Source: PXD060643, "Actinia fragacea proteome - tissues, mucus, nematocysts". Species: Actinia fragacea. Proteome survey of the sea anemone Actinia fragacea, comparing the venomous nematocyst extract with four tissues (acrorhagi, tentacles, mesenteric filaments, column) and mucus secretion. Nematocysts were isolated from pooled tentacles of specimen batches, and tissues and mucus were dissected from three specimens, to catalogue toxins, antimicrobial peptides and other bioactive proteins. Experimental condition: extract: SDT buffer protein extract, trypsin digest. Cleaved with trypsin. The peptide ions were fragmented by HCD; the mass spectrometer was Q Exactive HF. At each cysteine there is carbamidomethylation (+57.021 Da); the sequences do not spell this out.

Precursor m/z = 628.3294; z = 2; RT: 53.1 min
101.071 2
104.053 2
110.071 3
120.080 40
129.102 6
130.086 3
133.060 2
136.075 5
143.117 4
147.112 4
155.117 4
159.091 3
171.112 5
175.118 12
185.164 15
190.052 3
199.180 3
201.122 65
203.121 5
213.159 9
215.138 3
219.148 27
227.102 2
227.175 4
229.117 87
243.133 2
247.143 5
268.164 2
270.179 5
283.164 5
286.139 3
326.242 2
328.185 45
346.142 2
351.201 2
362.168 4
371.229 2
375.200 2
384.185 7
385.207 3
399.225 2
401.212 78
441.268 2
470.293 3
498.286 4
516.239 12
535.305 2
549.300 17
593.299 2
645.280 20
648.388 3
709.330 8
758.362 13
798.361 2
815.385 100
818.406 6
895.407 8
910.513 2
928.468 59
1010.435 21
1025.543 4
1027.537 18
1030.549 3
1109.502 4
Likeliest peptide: DIVLGIEDPER (99%)
Modifications: none; Molecular formula: C54H90N14O20; Share of listed intensity explained: 72%; Backbone bonds with an ion: 8 of 10; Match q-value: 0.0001; Protein: Mammalian ependymin-related protein 1-like (LOC116299581, A0A6P8I695); Observed mass: 1254.644 Da; Peptide ends: one end was not made by the enzyme; Order not fixed by the main ion series: D1-I2, P9-E10
Peak assignments:
y7	815.385
b2	229.117
y3	401.212
a2	201.122
y8	928.468
b3	328.185
y5	645.280
y9	1027.537
internal IV-28	185.164
y6	758.362
y4	516.239
y1	175.118
internal IV	213.159
y3-17	384.185
internal VLG	270.179
internal LG	171.112
internal LG-28	143.117
b5	498.286
internal IE-28	215.138
a5	470.293
internal IE	243.133
internal IVL	326.242
internal PE	227.102
b4	441.268
y7-17	798.361